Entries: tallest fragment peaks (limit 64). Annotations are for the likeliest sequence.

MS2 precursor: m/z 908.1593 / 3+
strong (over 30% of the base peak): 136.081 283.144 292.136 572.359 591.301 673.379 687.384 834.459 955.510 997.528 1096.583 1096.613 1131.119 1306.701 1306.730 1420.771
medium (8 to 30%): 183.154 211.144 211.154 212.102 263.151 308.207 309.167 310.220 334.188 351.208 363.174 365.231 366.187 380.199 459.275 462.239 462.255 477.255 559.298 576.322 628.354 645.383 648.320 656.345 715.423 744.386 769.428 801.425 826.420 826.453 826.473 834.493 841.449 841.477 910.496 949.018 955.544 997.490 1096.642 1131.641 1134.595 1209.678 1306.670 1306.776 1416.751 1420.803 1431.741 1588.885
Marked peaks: y_4 at 459.275 | y_5 +I at 572.359 | y_6 +D at 687.384 | y_7 +F at 834.459 | y_8 +Y at 997.528 | y_9 +V at 1096.583 | y_10 +L at 1209.678 | y_11 +P at 1306.730 | y_12 +N at 1420.771 | y_14 +PA at 1588.885 | y_17^2 +PPN at 949.018 | y_21^2 at 1131.119 | b_4 at 462.239 | b_5 +P at 559.298 | b_6 +P at 656.345 | b_7 +L at 769.428 | b_8 +G at 826.453 | b_11 +PPN at 1134.595 | b_14 +PAN at 1416.751 | a_6 at 628.354 | int. PL at 211.144 | int. NPA at 283.144 | int. PNPA at 380.199 | int. PLGPPN at 576.322
ID: VAYQPPLGPPNPANPLVYFDINLGR
Confidence: very high, 99%
Mods: none | Formula: C128H192N32O34 | Monoisotopic mass: 2721.4279 Da | Bond coverage: 15 of 24 | Protein match: Peptidyl-prolyl cis-trans isomerase (CHLRE_13g588100v5, A8HUU9) | Protein positions: 20-44 | Measured neutral mass: 2721.456 Da

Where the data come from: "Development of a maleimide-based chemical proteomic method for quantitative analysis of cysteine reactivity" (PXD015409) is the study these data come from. This one is from Chlamydomonas reinhardtii. Digestion of the proteins employed trypsin. The peptides were measured on TripleTOF 5600.